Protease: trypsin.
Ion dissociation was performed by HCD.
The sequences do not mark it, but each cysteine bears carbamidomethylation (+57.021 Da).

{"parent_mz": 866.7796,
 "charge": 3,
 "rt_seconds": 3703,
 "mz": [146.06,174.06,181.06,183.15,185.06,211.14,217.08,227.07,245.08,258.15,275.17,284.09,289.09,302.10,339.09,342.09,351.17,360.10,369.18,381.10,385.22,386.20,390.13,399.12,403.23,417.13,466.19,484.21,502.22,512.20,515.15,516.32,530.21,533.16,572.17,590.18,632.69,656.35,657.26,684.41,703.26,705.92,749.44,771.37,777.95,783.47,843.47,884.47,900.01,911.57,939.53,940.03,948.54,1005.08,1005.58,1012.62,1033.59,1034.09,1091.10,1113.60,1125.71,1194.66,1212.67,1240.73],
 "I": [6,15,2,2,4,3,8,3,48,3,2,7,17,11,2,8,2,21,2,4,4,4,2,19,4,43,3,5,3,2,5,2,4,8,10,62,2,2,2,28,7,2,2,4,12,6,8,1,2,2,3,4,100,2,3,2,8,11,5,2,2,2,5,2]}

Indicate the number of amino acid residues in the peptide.
Number of residues: 24.

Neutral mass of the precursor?
Taking the proton mass 1.00728 off the m/z and then multiplying by 3 gives 2597.317 Da.

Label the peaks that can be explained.
a1	146.06
b1	174.06
internal LP-28	183.15
internal LP	211.14
internal DE-28	217.08
internal DE-18	227.07
internal DE	245.08
y2-17	258.15
y2	275.17
internal EDG-18	284.09
b2	289.09
internal EDG	302.10
internal DED-18	342.09
internal DED	360.10
y3-18	385.22
y3-17	386.20
a3	390.13
y3	403.23
internal DEDG	417.13
b4-18	515.15
y4	516.32
b4	533.16
b5-18	572.17
b5	590.18
y6	684.41
b6	703.26
y13(2+)	705.92
y14(2+)	749.44
y15(2+)	777.95
y7	783.47
y16(2+)	843.47
y17(2+)	900.01
y8	911.57
y18-18(2+)	939.53
y18-17(2+)	940.03
y18(2+)	948.54
y19(2+)	1005.08
y19(2+) 13C	1005.58
y9	1012.62
y20(2+)	1033.59
y20(2+) 13C	1034.09
y21(2+)	1091.10
y10	1125.71
y11	1240.73

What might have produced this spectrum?
[+42.0106]-MDEDGLPLMGSGIDLTKVPAIQQK (firm)

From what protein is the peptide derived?
WASH complex subunit 3 (WASHC3, Q9Y3C0), residues 1 to 24.

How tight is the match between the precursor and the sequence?
theoretical_mz=866.7766; error=+3.4 ppm.